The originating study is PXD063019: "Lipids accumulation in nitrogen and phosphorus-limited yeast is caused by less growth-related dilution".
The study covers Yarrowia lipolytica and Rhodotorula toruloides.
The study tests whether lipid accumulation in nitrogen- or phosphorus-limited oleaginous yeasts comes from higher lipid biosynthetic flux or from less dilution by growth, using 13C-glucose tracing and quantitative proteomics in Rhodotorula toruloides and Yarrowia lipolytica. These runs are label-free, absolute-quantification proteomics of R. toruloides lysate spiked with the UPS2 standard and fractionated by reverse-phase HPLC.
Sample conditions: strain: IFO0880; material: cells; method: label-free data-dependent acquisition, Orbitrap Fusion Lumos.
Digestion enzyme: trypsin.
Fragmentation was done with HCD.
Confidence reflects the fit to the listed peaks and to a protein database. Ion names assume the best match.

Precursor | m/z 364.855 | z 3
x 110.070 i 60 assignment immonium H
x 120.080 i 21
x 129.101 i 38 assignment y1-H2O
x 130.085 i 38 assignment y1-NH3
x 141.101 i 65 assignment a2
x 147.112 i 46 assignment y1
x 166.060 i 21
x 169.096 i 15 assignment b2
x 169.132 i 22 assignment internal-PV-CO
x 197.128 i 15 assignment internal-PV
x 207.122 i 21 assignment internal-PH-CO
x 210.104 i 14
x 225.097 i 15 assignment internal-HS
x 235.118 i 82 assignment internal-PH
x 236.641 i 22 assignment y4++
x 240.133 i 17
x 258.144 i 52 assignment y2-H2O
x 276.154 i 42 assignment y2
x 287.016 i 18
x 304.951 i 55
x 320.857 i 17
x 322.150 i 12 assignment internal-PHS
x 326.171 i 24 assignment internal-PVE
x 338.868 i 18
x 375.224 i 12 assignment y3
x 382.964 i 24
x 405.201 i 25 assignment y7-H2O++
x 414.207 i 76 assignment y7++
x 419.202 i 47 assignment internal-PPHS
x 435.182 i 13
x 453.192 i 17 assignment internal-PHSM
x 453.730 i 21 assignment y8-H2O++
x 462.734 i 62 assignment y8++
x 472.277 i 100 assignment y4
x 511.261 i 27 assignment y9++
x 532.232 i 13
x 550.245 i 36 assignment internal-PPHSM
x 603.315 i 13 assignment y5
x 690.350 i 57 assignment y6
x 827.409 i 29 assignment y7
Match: APPHSMPVEK [99%]
Mods: none
Molecular formula: C48H77N13O14S
Theoretical neutral mass: 1091.5434 Da
Bonds covered: 9 of 9
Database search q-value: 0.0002
Precursor neutral mass: 1091.543 Da
Residues whose order the peaks leave open: none